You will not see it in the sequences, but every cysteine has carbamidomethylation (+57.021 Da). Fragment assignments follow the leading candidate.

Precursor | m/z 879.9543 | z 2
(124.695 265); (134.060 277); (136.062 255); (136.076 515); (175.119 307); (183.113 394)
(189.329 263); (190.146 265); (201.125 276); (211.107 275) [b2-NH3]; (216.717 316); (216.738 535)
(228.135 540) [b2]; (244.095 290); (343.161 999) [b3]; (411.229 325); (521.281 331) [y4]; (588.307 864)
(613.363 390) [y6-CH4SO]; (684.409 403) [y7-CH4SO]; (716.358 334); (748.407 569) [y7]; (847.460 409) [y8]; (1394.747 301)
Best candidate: LNDLDQNVVAGVM(+15.99)NLK
Reliability: high
Modifications: oxidation on M13
Calculated mass: 1757.8982 Da
Mass error: -2.4 ppm
Explained intensity: 40%
Cleavages seen: 5 of 15
Source protein: Endochitinase-like (PROFUN_04378, A0A2P6NHT2)
Residues: 337-352
Taxon: Planoprotostelium fungivorum
Residues whose order the peaks leave open: L1-N2, L4-V8, A10-V12, M13-K16

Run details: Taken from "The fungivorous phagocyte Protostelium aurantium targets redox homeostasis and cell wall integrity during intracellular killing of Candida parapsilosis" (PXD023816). Species in the dataset: Lodderomyces parapsilosis and Planoprotostelium fungivorum. Sample conditions: material: amoeba trophozoite cytoplasmic granules; medium: 2 mM phosphate buffer with Candida parapsilosis as food; extract: 2% acetic acid extract of membrane pellet, 10 kDa concentrated. The digestion used trypsin. Acquisition was done on Q Exactive HF.